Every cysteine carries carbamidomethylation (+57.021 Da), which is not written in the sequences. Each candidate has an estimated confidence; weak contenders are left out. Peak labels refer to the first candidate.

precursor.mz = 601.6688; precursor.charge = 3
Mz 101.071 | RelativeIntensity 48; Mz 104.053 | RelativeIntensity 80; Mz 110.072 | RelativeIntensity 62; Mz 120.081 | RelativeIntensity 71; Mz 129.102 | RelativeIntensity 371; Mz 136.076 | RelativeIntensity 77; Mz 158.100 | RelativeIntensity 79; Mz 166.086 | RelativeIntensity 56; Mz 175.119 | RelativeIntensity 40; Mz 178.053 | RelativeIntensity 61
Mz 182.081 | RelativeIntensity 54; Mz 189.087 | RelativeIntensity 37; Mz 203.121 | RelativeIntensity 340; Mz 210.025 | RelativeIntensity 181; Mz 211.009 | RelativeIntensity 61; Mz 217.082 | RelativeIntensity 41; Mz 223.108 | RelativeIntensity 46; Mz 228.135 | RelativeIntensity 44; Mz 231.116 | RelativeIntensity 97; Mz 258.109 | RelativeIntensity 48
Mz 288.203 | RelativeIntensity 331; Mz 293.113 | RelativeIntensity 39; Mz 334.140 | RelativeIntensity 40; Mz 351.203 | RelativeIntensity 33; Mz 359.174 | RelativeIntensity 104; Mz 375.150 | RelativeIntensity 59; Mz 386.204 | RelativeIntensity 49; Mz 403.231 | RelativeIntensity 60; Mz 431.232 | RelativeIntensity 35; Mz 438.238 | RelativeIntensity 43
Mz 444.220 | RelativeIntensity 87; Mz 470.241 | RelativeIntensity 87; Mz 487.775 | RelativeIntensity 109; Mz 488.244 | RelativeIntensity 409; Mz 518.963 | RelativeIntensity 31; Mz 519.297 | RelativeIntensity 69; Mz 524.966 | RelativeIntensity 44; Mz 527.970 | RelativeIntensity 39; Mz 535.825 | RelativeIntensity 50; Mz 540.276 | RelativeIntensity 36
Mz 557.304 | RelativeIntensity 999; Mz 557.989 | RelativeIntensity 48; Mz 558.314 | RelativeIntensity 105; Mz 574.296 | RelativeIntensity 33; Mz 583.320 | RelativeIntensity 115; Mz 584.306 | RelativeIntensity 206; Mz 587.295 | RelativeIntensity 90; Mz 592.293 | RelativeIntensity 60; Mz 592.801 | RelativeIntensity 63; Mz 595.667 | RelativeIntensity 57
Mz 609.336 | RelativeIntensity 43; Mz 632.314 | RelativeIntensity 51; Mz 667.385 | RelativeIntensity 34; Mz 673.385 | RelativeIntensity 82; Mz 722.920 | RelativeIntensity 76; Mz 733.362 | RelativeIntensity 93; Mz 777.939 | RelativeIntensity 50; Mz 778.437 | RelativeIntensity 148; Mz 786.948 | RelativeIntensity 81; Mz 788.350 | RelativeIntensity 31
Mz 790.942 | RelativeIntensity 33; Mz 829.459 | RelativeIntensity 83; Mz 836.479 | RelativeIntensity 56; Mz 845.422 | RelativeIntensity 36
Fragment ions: 166.086 = y1, 223.108 = y2, 351.203 = y3, 438.238 = y4, 632.314 = y6, 733.362 = y7, 431.232 = y8^2, 487.775 = y9^2, 609.336 = y11^2, 673.385 = y12^2, 722.920 = y13^2, 786.948 = y14^2, 524.966 = y14^3, 836.479 = y15^2, 557.989 = y15^3, 231.116 = b2, 359.174 = b3, 829.459 = b7, 535.825 = b9^2, 790.942 = b14^2, 777.939 = y14-H2O^2, 778.437 = y14-NH3^2, 203.121 = a2, 595.667 = precursor-H2O^3, 101.071 = imm Q, 104.053 = imm M, 110.072 = imm H, 120.081 = imm F
What it could be:
- MVQVKKDLKTGHSKGF (99%)
Modified residues: none
Chemical formula: C80H135N23O22S
Calculated monoisotopic mass: 1801.9873 Da
Precursor mass error: -1.5 ppm
Intensity explained: 34%
Bond coverage: 13 of 15
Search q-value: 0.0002
Source protein: TAR DNA-binding protein 43 (TARDBP, Q13148)
Position in protein: 132-147
Protein's organism: Homo sapiens
Order not fixed by the main ion series: K6-D7, G11-H12

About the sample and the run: Material from Homo sapiens was analysed. Recorded for this sample: material: prefrontal cortex, sarkosyl-insoluble filament extract; clinical group: FTLD-TDP type C; extract: sarkosyl-insoluble, chymotrypsin digest; fraction: 1. Digestion was done with chymotrypsin. The mass spectrometer used was Q Exactive Plus, with HCD as the fragmentation method.